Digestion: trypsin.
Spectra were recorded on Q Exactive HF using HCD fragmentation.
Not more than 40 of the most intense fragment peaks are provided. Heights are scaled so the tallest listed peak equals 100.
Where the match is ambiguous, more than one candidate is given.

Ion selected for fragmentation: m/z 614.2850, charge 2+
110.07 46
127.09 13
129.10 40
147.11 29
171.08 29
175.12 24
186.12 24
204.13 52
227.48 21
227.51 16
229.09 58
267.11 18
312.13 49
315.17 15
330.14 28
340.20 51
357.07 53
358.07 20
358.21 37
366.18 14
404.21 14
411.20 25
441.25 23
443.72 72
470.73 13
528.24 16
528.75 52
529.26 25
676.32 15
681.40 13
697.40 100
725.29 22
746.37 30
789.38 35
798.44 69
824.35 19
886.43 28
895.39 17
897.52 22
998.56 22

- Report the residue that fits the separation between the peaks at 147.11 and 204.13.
  It works out to 57.02, which fits glycine (G) (residue mass 57.02).

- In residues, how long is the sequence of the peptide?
  13 amino acid residues.

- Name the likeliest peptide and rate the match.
  TAN[Deamidated]GHGGEVAEGK, probability 0.99

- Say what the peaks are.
  110.07 (Imm-H) | 129.10 (y(1)-H2O) | 147.11 (y(1)) | 186.12 (y(2)-H2O) | 204.13 (y(2)) | 315.17 (y(3)-H2O) | 404.21 (y(4)) | 470.73 (y(10)^2) | 528.24 (y(11)^2) | 725.29 (b(8)) | 746.37 (y(8)) | 824.35 (b(9)) | 895.39 (b(10))

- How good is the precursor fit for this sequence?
  Theoretical m/z = 614.2836, thus error = +2.2 ppm.

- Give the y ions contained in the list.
  y1, y2, y4, y8, y10 and y11.